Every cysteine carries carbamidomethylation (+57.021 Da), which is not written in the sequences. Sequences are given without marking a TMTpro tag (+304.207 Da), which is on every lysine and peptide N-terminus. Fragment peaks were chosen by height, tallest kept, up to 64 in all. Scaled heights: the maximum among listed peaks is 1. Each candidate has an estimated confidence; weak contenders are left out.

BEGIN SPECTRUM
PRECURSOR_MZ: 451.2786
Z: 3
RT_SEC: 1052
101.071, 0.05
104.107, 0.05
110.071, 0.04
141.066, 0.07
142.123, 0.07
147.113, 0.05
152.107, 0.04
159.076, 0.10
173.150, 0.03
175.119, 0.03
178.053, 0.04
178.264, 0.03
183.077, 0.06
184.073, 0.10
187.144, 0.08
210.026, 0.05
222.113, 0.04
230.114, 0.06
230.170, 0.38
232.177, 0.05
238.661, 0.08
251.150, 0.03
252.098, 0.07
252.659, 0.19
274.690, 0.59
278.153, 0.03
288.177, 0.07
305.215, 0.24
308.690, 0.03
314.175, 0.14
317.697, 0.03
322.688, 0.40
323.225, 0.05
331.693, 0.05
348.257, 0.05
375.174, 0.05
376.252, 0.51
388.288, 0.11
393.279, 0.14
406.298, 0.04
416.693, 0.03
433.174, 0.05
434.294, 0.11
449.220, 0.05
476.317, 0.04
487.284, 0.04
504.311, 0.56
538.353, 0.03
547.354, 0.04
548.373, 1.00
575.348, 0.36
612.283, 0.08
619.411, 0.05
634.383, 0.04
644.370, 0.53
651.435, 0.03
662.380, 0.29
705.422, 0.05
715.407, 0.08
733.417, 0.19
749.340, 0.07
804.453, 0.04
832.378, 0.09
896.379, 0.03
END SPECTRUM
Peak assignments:
imm. Q	101.071
int(SA-H2O)	141.066
int(SA)	159.076
int(SAA)	230.114
y2++	274.690
intact tag	305.215
a1+	348.257
b1+	376.252
y1-NH3+	434.294
a2+	476.317
b2-NH3+	487.284
b2+	504.311
y2+	548.373
y3+	619.411
a4+	634.383
b4-H2O+	644.370
b4+	662.380
a5+	705.422
b5-H2O+	715.407
b5+	733.417
b6+	804.453
Assignment: AQSAAAPK (60%) or AQASAPAK (10%)

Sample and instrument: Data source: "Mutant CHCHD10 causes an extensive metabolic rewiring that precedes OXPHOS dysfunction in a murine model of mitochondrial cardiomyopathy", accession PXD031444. The material is from Mus musculus. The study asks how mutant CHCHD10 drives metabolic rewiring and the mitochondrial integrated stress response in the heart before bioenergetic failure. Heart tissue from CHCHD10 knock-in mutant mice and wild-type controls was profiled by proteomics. Conditions of this sample: material: heart. The sample was digested using trypsin. For these measurements the instrument was Orbitrap Fusion Lumos and fragmentation was done by HCD.